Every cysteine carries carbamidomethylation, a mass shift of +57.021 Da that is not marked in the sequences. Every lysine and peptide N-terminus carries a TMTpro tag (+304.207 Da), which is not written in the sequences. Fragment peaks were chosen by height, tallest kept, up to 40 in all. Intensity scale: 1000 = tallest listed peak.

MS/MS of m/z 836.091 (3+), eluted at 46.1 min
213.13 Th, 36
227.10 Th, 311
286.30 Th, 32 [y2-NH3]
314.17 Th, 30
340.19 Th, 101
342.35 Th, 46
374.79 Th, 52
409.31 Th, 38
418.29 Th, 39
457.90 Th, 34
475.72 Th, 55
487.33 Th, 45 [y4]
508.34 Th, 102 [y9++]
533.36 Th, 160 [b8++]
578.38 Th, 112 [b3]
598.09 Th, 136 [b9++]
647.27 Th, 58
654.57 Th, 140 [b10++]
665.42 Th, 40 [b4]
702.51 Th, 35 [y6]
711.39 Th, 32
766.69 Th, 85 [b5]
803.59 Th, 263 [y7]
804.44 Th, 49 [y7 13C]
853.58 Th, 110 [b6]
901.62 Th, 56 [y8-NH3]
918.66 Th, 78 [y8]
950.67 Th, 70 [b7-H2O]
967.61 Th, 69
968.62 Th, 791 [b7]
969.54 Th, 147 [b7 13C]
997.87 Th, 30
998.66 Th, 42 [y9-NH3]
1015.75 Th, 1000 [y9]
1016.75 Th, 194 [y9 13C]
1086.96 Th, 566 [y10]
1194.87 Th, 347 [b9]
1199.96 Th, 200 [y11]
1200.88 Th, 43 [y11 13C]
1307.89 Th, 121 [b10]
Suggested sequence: GTDSTSDPELIAPDTSQALQR (confidence 99%)
Modified residues: only the fixed ones; Cleavages seen: 14 of 20; Species: Mus musculus; Observed mass: 2505.251 Da

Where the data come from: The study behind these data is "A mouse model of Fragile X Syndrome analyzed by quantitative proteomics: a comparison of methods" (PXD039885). The sample is from Mus musculus. Conditions of this sample: material: cerebellum; tmt mix: wild type and Fmr1 knockout. Digestion was done with trypsin. Run on Orbitrap Eclipse, fragmented with HCD. Fragments were measured at unit resolution, so match them within 0.5 m/z.